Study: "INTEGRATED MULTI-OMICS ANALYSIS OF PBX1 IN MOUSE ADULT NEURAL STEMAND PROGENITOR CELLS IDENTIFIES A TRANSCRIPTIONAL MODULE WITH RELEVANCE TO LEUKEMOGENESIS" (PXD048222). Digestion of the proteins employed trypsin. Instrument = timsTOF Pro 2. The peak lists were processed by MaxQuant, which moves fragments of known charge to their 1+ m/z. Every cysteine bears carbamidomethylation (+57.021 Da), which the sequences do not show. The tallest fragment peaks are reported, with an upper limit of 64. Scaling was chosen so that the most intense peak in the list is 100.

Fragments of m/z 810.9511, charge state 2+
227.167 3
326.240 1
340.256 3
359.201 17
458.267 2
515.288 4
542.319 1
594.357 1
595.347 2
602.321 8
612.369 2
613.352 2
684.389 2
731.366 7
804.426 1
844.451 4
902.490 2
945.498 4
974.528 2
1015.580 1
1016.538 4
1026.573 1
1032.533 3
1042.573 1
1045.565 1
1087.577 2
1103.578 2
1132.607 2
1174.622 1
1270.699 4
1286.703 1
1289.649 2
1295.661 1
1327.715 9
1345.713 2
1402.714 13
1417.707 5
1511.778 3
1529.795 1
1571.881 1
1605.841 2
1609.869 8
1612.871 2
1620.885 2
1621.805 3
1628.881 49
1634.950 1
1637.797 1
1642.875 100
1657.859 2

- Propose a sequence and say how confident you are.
  1. LIYKASTLESGVPSR | confident, 99%

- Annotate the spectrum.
  359.20: y(3)
458.27: y(4)
515.29: y(5)
602.32: y(6)
731.37: y(7)
844.45: y(8)
945.50: y(9)
1032.53: y(10)
1103.58: y(11)
1620.89: precursor

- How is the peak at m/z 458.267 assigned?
  That peak, m/z 458.267, is y(4): the last 4 residues (VPSR), charge 1+.